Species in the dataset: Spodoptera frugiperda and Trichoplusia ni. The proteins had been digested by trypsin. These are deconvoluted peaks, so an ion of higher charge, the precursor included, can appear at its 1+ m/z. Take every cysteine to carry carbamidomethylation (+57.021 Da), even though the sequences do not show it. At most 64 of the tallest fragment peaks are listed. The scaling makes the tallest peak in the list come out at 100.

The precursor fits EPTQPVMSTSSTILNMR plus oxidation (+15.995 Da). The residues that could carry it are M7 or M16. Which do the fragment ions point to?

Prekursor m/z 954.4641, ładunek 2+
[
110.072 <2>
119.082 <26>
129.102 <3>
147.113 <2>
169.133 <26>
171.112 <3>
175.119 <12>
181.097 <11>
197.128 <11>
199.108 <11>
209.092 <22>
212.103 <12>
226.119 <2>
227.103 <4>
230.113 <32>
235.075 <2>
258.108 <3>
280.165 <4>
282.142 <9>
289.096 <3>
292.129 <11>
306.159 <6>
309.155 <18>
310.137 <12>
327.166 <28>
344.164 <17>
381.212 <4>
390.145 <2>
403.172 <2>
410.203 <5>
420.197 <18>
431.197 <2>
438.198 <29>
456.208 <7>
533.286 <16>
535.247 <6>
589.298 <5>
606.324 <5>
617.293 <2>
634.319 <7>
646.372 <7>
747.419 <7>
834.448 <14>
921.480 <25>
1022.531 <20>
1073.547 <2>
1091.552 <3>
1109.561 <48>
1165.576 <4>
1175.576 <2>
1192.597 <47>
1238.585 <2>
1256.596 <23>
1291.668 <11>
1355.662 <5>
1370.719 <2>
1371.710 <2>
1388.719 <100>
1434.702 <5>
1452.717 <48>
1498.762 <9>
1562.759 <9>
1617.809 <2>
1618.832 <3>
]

The site is M7, and the peptide is written EPTQPVM[+15.9949]STSSTILNMR. There is a fit between y8 at 921.480, y9 at 1022.531 and y10 at 1109.561 and M7, and none between y8 at 921.480, y9 at 1022.531 and y10 at 1109.561 and M16.

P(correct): 99%
Labelled peaks:
  1388.719 y13-CH4SO
  1452.717 y13
  1109.561 y10
  1192.597 y11-CH4SO
  230.113 internal TQ
  438.198 b4-H2O
  327.166 internal PTQ
  169.133 internal PV-CO
  921.480 y8
  1256.596 y11
  209.092 b2-H2O
  1022.531 y9
  309.155 internal PTQ-H2O
  420.197 y3
  344.164 internal PVM[+15.9949]
  533.286 y4
  834.448 y7
  310.137 b3-H2O
  175.119 y1
  212.103 internal TQ-H2O
  1291.668 y12-CH4SO
  197.128 internal PV
  199.108 a2
  1562.759 y14-H2O
  634.319 b6-H2O
  456.208 b4
  646.372 y5
  747.419 y6
  306.159 y2
  535.247 b5-H2O
  1355.662 y12
  1434.702 y13-H2O
  227.103 b2
  1091.552 y10-H2O
  235.075 internal M[+15.9949]S
  431.197 internal PVM[+15.9949]S
  226.119 internal QP
  403.172 y3-NH3
  1238.585 y11-H2O